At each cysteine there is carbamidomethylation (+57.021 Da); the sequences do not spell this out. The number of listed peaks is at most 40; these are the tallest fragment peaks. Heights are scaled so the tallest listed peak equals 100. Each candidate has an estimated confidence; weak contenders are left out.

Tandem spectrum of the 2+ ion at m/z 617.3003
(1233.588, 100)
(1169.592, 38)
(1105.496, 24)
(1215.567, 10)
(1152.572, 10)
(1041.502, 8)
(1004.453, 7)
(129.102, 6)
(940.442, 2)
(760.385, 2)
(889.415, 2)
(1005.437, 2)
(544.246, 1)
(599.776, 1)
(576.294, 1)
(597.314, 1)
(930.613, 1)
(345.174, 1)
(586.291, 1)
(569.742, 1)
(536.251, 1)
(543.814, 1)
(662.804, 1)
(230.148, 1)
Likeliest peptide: KTDEYFRM(ox)K (0.99)
Modifications: oxidation on M8
Formula: C54H84N14O17S
Mass error: +0.1 ppm
Bonds covered: 7 of 8
Order taken from the database: F6-R7
Annotation:
597.31 → y4
760.39 → y5
889.42 → y6
1004.45 → y7
1105.50 → y8
230.15 → b2
345.17 → b3
940.44 → b7
544.25 → b8++
129.10 → y1-H2O
1233.59 → precursor

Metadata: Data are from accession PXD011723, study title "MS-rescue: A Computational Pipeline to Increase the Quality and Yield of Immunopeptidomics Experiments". Source organism: Homo sapiens. Sample conditions: strain: Jurkat; material: cells; health: T-cell acute lymphoblastic leukemia; treatment: lysis with sodium deoxycholate; dose: 0.25% (w/v); extract: HLA class I immunoprecipitation (W6/32); fraction: pooled even fractions. The peptides were analyzed without enzymatic digestion. Mass spectrometer: Orbitrap Fusion Lumos.